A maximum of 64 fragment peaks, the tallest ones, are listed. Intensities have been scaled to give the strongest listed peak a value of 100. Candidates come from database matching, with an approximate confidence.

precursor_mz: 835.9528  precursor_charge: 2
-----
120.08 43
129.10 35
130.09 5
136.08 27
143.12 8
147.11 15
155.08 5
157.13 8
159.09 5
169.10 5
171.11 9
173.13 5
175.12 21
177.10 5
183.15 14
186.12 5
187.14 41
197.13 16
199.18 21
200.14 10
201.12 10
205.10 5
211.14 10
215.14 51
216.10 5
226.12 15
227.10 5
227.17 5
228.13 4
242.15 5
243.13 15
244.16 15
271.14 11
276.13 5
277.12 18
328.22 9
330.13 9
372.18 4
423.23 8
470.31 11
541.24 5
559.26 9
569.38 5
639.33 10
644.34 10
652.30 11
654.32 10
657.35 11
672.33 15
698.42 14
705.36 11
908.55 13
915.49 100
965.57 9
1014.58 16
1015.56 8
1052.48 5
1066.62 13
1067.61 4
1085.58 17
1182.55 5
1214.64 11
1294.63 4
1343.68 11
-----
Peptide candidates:
- TLLEEAVPLSC[Carbamidomethyl]TLPK | 0.99
Mass error: -3.0 ppm
Explained intensity: 56%
Bonds covered: 8 of 14
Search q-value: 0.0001
Taxon: Mus musculus
Interpreted peaks: y(1)-18 129.10, y(1)-17 130.09, int. AV-28 143.12, y(1) 147.11, int. AV 171.11, int. LS-28 173.13, int. PL-28 183.15, a(2) 187.14, b(2)-18 197.13, int. LL-28 199.18, int. LS 201.12, int. PL 211.14, b(2) 215.14, int. LL 227.17, int. LE 243.13, y(2) 244.16, b(3) 328.22, int. EEA 330.13, int. LEE 372.18, int. PLSC[Carbamidomethyl]T 559.26, b(6)-18 639.33, b(6) 657.35, int. PLSC[Carbamidomethyl]TL 672.33, y(6) 705.36, y(8) 915.49, y(11) 1214.64, y(12) 1343.68

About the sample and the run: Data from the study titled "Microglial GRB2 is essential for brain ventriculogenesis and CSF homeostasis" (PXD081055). The specimen is from Mus musculus. Protein cleavage by trypsin. Fragment spectra were generated by HCD and measured on Q Exactive Plus.